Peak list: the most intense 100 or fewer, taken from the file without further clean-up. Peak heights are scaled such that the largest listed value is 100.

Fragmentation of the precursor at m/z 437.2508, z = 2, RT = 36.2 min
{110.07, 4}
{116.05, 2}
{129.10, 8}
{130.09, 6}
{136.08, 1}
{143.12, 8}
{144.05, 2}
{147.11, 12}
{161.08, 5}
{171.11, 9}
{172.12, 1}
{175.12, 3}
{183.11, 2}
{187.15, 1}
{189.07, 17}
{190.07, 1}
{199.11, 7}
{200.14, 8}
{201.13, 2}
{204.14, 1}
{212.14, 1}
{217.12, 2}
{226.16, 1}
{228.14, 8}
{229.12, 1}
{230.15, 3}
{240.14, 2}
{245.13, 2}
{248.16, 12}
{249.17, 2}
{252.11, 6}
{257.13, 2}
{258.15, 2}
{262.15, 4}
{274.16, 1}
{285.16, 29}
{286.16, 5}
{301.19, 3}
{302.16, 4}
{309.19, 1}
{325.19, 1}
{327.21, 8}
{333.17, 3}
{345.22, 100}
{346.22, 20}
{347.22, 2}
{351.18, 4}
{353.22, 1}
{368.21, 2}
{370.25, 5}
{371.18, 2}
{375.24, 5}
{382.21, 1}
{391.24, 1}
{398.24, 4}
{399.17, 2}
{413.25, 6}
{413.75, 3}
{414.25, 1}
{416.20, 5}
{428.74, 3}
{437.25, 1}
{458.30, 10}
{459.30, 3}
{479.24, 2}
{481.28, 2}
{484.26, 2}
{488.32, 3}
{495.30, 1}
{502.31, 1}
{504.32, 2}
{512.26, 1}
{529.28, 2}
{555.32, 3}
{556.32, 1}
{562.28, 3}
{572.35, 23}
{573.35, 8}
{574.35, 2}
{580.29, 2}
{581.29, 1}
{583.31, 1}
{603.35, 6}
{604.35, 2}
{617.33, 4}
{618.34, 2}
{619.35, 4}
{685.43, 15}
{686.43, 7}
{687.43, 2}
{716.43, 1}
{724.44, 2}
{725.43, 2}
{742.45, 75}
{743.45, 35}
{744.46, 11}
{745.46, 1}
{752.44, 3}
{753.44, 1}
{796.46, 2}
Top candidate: MGINIPTK [confident, 99%]
PTMs: none
Molecular formula: C38H68N10O11S
Calculated monoisotopic mass: 872.4790 Da
Error: +9.2 ppm
Matched intensity: 79%
Bonds covered: 7 of 7
Organism: Homo sapiens
Precursor neutral mass: 872.487 Da
Stretches of unproven order: none
Fragment assignments:
y1	147.11
y2	248.16
y3	345.22
y4	458.30
y5	572.35
y6	685.43
y7	742.45
b2	189.07
b3	302.16
b4	416.20
b5	529.28
y1-18	129.10
y1-17	130.09
y2-18	230.15
y3-18	327.21
y5-17	555.32
y7-18	724.44
b4-17	399.17
b5-17	512.26
a2	161.08
a3	274.16
parent-17(2+)	428.74
parent(2+)	437.25
GI-28 internal	143.12
GI internal	171.11
PT internal	199.11
IN-28 internal	200.14
IN internal	228.14
GIN internal	285.16
NIP internal	325.19
GINI internal	398.24
GI internal iso1	172.12
b2 iso1	190.07
y2 iso1	249.17
GIN internal iso1	286.16
y3 iso1	346.22
y3 iso2	347.22
y4 iso1	459.30
y5-17 iso1	556.32
y5 iso1	573.35
y5 iso2	574.35
y6 iso1	686.43
y6 iso2	687.43
y7 iso1	743.45
y7 iso2	744.46
y7 iso3	745.46

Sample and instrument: Source species: Homo sapiens. The spectra were recorded with HCD fragmentation.